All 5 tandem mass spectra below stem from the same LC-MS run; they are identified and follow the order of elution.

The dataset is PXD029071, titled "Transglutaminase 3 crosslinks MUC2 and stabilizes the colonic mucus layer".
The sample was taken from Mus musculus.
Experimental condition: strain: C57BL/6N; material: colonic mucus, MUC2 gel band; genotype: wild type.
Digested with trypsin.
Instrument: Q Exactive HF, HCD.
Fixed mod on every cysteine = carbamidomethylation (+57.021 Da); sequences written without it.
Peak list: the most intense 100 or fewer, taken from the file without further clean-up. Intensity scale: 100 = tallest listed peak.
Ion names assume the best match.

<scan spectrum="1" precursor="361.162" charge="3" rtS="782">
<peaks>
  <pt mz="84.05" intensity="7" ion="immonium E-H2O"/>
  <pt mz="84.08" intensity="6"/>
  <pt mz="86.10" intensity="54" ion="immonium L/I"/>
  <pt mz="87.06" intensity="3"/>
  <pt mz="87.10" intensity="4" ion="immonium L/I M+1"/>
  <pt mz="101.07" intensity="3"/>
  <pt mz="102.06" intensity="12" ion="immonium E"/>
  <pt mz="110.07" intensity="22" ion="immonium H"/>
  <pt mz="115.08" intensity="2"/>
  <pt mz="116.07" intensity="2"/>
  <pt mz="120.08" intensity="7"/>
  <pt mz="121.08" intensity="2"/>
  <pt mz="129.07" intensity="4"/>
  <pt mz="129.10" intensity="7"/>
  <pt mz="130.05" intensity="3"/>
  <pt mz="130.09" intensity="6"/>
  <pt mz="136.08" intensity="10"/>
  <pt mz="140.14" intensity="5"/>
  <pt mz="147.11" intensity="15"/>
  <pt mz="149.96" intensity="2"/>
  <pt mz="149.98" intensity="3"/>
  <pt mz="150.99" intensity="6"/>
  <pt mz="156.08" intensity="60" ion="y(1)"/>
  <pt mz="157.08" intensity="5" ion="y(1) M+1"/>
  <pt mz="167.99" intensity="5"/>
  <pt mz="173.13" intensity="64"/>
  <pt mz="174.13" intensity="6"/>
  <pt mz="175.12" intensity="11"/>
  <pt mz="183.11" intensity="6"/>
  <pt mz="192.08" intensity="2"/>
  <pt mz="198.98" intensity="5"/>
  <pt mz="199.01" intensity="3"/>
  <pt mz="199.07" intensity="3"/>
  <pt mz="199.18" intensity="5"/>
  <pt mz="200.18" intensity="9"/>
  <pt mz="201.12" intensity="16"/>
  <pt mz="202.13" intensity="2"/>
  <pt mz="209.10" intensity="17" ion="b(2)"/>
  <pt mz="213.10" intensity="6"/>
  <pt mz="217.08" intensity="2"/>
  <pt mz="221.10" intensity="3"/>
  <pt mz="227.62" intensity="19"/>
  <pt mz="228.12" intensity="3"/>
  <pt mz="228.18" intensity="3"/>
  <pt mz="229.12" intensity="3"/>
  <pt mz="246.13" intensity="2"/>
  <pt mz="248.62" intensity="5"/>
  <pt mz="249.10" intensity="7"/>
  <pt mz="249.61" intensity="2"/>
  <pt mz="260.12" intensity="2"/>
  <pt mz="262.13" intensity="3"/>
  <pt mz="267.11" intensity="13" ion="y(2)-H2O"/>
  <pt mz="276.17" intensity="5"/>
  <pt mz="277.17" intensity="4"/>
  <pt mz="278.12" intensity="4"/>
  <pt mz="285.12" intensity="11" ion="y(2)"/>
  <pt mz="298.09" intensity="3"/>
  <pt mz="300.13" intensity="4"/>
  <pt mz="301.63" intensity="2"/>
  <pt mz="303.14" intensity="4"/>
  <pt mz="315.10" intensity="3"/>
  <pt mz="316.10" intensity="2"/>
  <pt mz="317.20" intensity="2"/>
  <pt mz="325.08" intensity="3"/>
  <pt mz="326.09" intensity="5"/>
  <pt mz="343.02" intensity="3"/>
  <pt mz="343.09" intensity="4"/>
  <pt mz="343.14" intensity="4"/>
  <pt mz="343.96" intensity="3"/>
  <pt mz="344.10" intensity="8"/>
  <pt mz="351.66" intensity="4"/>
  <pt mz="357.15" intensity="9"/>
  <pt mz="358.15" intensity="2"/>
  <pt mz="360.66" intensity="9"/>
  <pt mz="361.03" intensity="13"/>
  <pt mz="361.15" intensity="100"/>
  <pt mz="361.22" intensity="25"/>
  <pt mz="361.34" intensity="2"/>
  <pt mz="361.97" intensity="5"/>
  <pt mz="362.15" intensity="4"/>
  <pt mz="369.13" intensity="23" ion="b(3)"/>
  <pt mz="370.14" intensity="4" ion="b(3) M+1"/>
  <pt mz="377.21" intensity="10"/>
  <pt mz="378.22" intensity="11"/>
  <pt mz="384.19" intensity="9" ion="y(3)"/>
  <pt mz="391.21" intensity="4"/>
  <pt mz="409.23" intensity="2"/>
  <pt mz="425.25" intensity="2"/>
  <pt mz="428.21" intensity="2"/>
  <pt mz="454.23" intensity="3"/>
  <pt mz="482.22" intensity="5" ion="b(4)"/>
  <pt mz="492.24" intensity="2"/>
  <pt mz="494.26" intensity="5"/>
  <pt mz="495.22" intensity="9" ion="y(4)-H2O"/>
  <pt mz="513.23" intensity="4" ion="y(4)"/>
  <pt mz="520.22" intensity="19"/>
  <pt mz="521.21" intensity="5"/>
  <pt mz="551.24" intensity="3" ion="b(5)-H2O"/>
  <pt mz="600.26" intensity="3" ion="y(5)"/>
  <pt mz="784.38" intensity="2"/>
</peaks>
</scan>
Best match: AHCLSEVEH
P(correct): 99%
Alternative assignments: none found

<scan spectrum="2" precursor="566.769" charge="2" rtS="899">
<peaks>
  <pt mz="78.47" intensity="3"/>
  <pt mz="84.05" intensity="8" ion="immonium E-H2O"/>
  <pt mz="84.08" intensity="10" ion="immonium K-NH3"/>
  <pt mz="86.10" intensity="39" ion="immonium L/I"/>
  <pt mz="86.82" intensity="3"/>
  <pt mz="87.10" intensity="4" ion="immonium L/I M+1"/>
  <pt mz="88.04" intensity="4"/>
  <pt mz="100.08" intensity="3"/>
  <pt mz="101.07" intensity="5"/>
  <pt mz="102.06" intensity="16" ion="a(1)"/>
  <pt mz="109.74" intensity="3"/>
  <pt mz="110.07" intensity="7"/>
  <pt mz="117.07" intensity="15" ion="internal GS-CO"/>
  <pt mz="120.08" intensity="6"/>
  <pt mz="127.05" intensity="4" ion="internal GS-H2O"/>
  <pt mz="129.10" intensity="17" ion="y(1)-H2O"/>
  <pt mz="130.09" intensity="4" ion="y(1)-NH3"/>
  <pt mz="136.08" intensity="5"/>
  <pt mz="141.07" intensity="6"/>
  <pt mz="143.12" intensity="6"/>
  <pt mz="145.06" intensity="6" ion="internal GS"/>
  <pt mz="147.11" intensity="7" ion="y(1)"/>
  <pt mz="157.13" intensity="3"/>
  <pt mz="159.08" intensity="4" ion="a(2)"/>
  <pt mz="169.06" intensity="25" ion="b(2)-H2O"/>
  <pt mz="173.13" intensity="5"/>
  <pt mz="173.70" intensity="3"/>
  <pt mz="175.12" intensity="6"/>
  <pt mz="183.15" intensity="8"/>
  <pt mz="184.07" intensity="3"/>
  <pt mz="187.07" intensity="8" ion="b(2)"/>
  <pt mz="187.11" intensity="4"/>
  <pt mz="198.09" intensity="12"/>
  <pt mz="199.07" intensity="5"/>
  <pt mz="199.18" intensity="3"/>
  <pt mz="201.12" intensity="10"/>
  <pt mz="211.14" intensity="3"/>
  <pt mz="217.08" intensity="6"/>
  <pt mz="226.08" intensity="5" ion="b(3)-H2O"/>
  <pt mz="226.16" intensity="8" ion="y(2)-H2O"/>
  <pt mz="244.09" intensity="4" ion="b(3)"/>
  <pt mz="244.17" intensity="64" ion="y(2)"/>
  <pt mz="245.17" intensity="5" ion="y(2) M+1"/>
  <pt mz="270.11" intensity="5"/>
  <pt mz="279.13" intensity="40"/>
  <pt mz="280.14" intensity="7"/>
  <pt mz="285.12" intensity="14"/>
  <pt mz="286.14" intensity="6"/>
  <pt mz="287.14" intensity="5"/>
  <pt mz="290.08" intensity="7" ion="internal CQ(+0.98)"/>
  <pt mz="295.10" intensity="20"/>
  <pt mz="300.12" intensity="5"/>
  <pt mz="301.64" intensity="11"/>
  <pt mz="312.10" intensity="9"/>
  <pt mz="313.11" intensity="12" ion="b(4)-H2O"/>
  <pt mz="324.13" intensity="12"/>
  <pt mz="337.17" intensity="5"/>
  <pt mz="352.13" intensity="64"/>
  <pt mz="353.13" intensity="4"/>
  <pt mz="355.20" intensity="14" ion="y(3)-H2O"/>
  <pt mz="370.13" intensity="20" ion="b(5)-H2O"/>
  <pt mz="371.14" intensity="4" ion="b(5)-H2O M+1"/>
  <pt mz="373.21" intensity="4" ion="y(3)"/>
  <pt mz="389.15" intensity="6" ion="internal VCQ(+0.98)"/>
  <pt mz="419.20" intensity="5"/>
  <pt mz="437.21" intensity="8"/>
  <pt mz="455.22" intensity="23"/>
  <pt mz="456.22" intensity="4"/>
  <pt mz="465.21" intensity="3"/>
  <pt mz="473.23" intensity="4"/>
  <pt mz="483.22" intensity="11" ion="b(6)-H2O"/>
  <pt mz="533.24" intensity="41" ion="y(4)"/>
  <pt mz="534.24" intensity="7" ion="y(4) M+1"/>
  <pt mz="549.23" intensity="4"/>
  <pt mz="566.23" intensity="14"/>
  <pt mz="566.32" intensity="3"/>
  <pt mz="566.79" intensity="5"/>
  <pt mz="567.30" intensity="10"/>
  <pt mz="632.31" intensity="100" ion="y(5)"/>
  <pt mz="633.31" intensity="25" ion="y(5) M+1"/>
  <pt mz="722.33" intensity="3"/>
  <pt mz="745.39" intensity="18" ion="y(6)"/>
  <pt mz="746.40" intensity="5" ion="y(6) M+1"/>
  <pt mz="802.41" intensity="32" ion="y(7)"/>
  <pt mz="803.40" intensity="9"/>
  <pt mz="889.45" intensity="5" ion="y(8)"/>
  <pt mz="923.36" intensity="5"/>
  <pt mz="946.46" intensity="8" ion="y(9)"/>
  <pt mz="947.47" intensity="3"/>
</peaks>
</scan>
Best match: EGGSGIVCQ(+0.98)PK
P(correct): 99%
Alternative assignments: none found

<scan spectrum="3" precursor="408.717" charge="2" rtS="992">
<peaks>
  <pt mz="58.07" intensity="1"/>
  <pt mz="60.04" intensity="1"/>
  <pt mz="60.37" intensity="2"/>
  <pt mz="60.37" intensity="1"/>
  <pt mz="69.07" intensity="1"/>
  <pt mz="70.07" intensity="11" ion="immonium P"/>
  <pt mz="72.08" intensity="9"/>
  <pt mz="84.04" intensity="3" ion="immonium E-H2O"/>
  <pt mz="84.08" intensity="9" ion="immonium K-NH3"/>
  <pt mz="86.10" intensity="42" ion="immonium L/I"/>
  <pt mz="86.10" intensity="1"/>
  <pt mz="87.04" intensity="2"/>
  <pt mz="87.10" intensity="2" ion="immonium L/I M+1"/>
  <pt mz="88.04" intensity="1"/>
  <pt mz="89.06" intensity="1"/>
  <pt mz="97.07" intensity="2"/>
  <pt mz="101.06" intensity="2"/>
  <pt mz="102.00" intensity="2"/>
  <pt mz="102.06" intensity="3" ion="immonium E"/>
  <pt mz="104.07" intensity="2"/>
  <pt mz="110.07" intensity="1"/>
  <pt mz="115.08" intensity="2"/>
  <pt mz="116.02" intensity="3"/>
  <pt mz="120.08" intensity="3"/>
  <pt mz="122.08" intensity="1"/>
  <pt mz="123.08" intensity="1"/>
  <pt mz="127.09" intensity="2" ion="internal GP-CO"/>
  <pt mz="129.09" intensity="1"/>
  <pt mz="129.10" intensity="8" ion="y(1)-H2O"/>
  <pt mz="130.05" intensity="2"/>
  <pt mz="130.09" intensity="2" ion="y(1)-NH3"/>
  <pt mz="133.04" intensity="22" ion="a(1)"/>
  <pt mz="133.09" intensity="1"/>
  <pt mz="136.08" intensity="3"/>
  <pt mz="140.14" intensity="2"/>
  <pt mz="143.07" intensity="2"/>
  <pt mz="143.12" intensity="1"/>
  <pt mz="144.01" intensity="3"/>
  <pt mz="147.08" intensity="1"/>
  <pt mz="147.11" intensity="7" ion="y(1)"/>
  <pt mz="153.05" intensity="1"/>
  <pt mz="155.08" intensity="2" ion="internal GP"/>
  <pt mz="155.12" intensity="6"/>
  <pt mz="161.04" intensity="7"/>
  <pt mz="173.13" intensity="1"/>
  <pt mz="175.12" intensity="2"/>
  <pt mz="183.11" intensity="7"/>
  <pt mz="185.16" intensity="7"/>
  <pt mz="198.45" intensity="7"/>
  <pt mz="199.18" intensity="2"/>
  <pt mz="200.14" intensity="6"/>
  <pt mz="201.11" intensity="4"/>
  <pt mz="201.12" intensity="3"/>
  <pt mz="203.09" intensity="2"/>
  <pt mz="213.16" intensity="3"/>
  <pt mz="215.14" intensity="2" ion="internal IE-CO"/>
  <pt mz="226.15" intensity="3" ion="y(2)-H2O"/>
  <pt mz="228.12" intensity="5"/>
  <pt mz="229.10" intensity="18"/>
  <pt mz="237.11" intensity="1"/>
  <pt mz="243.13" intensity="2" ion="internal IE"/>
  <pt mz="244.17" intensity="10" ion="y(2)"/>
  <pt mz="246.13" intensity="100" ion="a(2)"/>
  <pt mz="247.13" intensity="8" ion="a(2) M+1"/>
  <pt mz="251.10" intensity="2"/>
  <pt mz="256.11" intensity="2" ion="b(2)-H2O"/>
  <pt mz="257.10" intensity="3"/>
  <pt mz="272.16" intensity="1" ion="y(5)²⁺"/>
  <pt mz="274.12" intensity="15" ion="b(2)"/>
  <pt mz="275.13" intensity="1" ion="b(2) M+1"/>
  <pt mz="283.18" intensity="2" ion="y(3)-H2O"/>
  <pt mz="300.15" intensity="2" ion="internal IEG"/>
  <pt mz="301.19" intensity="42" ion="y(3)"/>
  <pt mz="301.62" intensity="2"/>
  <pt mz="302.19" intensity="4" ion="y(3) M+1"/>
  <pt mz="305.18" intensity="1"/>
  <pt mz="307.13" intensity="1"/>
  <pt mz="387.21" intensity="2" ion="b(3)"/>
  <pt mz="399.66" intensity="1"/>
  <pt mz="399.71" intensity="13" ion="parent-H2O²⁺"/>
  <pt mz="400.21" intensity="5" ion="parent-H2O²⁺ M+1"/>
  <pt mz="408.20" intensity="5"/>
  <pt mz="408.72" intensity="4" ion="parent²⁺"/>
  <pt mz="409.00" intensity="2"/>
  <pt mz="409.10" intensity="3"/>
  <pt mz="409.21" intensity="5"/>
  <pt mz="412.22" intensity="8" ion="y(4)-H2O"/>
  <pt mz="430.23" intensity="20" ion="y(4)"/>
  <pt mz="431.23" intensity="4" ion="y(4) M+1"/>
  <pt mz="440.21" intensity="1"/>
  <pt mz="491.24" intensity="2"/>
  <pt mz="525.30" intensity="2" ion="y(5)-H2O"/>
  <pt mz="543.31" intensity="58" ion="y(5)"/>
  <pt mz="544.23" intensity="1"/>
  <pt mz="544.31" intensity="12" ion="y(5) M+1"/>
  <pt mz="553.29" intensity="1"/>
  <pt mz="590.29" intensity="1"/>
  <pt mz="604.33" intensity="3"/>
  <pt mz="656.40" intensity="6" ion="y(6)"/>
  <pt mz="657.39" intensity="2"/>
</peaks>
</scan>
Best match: CIIEGPK
P(correct): 99%
Alternative assignments: none found

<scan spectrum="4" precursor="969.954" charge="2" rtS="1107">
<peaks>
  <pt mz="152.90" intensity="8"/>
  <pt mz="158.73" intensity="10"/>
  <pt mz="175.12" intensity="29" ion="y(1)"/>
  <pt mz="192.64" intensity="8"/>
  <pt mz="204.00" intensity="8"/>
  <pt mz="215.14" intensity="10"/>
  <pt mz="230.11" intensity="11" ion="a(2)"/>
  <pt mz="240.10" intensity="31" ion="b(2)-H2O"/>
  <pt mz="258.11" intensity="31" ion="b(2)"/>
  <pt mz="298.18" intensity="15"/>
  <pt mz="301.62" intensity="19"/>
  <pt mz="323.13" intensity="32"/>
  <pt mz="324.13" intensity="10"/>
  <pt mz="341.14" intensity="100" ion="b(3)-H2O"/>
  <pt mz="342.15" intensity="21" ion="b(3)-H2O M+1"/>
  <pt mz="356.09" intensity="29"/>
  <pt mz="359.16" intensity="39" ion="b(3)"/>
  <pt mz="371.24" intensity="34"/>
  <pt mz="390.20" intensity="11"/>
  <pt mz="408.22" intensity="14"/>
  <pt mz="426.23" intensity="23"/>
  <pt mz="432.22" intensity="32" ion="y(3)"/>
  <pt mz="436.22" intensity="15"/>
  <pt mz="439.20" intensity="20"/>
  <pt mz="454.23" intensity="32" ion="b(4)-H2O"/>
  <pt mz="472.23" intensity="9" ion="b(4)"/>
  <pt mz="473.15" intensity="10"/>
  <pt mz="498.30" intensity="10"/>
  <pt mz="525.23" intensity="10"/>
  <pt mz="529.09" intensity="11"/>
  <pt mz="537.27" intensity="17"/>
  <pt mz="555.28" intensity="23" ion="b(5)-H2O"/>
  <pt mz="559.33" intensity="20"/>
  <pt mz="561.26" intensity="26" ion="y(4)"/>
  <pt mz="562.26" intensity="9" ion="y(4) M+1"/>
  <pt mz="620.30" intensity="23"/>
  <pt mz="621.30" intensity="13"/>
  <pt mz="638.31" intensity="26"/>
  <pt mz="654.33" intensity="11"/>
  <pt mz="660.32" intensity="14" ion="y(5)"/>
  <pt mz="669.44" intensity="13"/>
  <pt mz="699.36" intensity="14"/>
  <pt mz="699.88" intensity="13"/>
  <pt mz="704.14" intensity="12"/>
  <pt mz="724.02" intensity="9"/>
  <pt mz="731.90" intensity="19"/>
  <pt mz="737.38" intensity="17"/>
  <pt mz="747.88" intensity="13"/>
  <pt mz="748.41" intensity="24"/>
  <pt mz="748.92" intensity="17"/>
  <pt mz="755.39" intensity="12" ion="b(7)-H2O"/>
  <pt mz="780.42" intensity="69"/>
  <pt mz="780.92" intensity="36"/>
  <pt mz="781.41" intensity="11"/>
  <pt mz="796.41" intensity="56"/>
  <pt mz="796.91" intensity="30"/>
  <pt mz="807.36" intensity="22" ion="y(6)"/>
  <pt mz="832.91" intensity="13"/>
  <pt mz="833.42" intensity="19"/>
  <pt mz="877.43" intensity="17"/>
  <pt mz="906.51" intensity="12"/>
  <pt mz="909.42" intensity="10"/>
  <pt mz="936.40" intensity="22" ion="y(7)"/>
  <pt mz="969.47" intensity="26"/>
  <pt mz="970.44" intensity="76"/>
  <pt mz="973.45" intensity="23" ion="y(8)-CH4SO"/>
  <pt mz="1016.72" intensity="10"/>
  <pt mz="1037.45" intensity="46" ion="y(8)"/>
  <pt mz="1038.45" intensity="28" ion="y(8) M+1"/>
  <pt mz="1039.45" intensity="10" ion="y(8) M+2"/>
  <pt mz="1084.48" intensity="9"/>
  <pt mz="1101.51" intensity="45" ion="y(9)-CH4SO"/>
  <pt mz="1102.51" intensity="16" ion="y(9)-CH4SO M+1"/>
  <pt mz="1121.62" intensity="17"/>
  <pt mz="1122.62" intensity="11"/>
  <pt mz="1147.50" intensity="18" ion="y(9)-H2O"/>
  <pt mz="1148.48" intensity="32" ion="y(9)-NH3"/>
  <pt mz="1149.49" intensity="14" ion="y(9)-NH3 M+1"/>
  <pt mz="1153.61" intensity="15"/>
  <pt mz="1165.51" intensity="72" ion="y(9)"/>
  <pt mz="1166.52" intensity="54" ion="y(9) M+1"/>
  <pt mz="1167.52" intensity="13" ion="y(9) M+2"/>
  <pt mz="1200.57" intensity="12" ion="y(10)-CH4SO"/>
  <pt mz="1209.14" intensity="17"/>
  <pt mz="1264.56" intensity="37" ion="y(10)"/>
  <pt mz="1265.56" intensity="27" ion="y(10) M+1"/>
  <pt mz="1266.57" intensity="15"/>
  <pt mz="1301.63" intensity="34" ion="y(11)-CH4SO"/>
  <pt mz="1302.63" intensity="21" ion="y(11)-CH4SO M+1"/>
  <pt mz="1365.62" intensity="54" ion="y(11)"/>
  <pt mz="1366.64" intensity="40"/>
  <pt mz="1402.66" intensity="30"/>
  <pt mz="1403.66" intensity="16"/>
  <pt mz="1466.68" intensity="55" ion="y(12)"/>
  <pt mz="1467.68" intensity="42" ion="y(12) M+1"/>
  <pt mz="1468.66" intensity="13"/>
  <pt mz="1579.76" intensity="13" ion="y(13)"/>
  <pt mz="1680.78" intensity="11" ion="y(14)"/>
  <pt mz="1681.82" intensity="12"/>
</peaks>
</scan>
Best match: EQTLTTVQTEM(+15.99)VEQER via the M+1 peak
P(correct): 90%
Alternative assignments: none found

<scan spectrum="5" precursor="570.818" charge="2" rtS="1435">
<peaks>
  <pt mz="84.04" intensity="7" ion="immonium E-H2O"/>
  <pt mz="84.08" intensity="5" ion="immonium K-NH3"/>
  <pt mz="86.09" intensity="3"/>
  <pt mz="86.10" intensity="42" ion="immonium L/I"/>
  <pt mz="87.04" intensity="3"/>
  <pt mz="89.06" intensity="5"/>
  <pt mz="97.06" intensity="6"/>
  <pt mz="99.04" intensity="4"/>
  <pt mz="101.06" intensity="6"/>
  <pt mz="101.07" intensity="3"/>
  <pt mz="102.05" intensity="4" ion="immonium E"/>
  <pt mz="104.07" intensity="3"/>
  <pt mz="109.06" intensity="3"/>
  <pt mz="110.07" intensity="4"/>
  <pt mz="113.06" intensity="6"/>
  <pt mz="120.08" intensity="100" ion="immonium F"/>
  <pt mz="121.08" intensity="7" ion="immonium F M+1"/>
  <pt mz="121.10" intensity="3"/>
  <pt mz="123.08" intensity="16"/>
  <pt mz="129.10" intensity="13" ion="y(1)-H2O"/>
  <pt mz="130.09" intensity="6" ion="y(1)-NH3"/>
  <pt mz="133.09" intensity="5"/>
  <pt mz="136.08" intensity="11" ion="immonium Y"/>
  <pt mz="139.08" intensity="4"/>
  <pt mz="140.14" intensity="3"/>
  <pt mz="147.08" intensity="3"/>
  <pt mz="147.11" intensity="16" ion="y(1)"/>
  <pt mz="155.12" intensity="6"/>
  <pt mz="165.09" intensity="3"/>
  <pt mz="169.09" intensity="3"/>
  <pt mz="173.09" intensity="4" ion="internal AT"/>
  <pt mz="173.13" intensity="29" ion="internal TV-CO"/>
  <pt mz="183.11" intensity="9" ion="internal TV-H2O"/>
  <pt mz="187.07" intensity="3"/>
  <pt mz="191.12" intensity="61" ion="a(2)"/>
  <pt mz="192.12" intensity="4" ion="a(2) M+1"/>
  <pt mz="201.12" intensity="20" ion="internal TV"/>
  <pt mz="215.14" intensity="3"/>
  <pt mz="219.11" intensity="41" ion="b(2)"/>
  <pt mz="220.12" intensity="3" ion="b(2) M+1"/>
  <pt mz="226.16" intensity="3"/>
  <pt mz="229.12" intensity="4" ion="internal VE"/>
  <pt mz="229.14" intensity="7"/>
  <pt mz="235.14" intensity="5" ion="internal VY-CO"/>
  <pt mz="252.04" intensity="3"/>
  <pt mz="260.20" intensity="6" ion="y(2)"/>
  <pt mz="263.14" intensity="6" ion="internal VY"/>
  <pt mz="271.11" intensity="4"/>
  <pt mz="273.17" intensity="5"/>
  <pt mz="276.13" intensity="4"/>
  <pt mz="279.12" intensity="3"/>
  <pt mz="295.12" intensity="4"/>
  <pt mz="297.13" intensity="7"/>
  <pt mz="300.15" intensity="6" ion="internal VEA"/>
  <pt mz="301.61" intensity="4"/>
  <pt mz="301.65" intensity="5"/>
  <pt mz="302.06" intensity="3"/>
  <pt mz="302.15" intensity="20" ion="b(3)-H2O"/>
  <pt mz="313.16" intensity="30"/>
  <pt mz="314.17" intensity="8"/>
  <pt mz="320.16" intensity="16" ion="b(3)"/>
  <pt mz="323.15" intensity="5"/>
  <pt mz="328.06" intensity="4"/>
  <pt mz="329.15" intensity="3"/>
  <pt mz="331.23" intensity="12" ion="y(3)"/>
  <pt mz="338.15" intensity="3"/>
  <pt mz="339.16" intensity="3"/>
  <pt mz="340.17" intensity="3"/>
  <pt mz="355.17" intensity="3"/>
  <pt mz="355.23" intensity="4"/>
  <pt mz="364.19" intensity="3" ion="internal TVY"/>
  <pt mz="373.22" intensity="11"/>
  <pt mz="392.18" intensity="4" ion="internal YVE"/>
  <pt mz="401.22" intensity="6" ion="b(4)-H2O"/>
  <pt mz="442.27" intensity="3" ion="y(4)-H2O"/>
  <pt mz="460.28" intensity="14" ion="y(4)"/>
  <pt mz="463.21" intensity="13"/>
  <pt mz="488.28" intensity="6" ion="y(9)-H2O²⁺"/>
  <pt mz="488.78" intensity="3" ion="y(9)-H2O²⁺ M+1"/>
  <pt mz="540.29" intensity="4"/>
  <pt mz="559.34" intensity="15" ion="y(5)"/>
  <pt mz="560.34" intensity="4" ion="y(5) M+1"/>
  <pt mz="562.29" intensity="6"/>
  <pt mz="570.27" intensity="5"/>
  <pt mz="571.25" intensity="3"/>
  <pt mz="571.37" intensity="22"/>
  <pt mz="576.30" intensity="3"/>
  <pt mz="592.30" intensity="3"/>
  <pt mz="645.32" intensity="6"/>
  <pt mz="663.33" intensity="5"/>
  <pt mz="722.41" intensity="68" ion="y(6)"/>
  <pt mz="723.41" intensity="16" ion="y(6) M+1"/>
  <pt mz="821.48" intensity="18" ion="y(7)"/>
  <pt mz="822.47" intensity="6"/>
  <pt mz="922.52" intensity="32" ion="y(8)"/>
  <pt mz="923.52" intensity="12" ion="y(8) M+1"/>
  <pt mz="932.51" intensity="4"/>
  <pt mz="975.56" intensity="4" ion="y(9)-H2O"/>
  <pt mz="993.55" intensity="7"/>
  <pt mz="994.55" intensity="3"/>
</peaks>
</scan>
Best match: FATVYVEAIK
P(correct): 99%
Alternative assignments: none found